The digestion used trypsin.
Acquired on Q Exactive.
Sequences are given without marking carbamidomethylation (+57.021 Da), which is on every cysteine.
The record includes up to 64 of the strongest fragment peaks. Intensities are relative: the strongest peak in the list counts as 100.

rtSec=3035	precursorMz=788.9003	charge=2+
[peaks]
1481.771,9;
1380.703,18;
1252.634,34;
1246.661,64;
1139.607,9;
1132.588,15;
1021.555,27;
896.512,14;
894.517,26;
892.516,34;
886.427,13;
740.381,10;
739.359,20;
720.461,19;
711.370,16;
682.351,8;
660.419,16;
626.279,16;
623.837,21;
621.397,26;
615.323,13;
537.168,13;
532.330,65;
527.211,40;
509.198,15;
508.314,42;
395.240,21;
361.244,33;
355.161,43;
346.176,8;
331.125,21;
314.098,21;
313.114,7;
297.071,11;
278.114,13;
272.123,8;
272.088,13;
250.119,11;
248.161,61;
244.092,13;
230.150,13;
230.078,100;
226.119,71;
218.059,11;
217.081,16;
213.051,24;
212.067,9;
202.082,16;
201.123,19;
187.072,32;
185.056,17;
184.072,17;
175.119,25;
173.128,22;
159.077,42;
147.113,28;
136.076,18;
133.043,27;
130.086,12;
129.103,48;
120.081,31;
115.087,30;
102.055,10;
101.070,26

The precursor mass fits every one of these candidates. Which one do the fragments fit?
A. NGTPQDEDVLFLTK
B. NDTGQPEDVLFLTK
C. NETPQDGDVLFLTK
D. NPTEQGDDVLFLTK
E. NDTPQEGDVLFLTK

Option E: NDTPQEGDVLFLTK. b and y ions matched in the spectrum: 6 for A, 10 for B, 8 for C, 6 for D and 12 for E.

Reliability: 99%
Explained peaks: immonium Q (101.070) | immonium E (102.055) | immonium F (120.081) | y1-H2O (129.103) | y1-NH3 (130.086) | y1 (147.113) | internal-EG-CO (159.077) | internal-EG (187.072) | a2 (202.082) | b2-H2O (212.067) | b2-NH3 (213.051) | internal-DT (217.081) | internal-PQ (226.119) | b2 (230.078) | y2-H2O (230.150) | y2 (248.161) | internal-GDV (272.123) | b3-H2O (313.114) | b3-NH3 (314.098) | b3 (331.125) | internal-PQE (355.161) | y3 (361.244) | y4 (508.314) | internal-PQEGD (527.211) | y11-NH3^2 (615.323) | y5 (621.397) | y11^2 (623.837) | internal-PQEGDV (626.279) | y6 (720.461) | y8 (892.516) | y9 (1021.555) | y10-NH3 (1132.588) | y11 (1246.661)